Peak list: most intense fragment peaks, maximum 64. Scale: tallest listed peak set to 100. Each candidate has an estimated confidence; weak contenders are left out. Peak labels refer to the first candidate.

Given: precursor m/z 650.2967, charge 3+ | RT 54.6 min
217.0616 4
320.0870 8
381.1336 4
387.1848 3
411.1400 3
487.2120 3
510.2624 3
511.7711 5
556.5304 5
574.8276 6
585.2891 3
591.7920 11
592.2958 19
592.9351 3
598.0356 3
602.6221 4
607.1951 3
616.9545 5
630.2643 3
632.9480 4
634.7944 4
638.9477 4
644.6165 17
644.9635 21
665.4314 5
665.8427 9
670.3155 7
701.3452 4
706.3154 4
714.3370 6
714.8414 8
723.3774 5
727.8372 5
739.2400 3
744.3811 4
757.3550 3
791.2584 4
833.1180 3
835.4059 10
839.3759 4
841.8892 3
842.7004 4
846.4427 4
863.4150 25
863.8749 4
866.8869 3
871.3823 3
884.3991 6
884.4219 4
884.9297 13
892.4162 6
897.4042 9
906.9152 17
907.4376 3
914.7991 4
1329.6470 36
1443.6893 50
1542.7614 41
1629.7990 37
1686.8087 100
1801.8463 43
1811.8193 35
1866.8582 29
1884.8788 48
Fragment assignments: y6 at 863.4150, y7++ +R at 510.2624, y8++ +Y at 591.7920, y9 +F at 1329.6470, y10 +N at 1443.6893, y11 +V at 1542.7614, y12 +S at 1629.7990, y13 +G at 1686.8087, y14 +D at 1801.8463, b3 +M[+15.9949]DG at 320.0870, y13-NH3++ at 835.4059, y14-H2O++ at 892.4162, p-NH3+++ at 644.6165
Proposed peptides:
#1 M[+15.9949]DGSVNFYRPWNQYR (high)
Modifications: oxidation on M1 | Calculated monoisotopic mass: 1947.8686 Da | Mass error: -0.2 ppm | Bond coverage: 9 of 14 | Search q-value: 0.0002

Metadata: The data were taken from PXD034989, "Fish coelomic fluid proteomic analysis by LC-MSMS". Digestion protease: trypsin. Which instrument? timsTOF Pro.